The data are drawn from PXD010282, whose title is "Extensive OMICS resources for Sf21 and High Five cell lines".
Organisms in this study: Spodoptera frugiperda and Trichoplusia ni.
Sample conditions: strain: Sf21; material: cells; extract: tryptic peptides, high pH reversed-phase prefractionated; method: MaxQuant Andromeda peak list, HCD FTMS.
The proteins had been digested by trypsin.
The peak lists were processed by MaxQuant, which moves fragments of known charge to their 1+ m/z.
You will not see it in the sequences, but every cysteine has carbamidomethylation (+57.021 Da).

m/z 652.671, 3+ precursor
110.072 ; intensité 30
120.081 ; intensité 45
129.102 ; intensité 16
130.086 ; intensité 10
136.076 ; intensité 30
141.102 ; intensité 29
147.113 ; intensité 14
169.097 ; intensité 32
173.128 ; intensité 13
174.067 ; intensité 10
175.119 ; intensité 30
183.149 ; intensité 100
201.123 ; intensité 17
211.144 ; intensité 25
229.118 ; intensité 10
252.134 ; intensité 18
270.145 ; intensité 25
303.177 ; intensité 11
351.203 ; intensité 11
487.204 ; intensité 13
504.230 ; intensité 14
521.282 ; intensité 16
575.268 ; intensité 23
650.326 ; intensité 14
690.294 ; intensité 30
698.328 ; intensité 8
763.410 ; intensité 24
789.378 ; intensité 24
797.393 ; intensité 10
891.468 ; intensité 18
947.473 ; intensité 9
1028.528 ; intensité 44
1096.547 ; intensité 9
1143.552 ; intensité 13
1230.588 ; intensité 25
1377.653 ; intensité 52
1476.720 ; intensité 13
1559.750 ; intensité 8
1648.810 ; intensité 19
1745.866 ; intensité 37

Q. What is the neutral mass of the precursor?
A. 1954.991 Da [(m/z − 1.00728) × 3].

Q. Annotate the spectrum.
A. 175.119 y1+ +R | 521.282 y4+ +QAF | 650.326 y5+ +E | 763.410 y6+ +L | 891.468 y7+ +Q | 1028.528 y8+ +H | 1143.552 y9+ +D | 1230.588 y10+ +S | 1377.653 y11+ +F | 1476.720 y12+ +V | 1648.810 y14+ +AT | 1745.866 y15+ +P | 211.144 b2+ +PL | 1559.750 y13-H2O+ | 183.149 a2+ | 141.102 internal-PA-CO | 169.097 internal-PA | 173.128 internal-TV-CO | 201.123 internal-TV | 252.134 internal-PAT-H2O | 270.145 internal-PAT | 110.072 imm. H | 120.081 imm. F

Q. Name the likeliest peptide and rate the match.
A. PLPATVFSDHQLEQAFR 0.99

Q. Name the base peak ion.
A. The peak at m/z 183.149 is assigned to a2+, which represents the first 2 residues (PL), charge 1+, minus CO.

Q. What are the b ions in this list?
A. b2.

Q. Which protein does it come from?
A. Fatty acid synthase (SFRICE_016610, A0A2H1WN88, Spodoptera frugiperda), residues 1785 to 1801; it is shared, with other genes numbering 2.

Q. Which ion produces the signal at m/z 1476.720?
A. That peak, m/z 1476.720, is y12+: the last 12 residues (VFSDHQLEQAFR), charge 1+.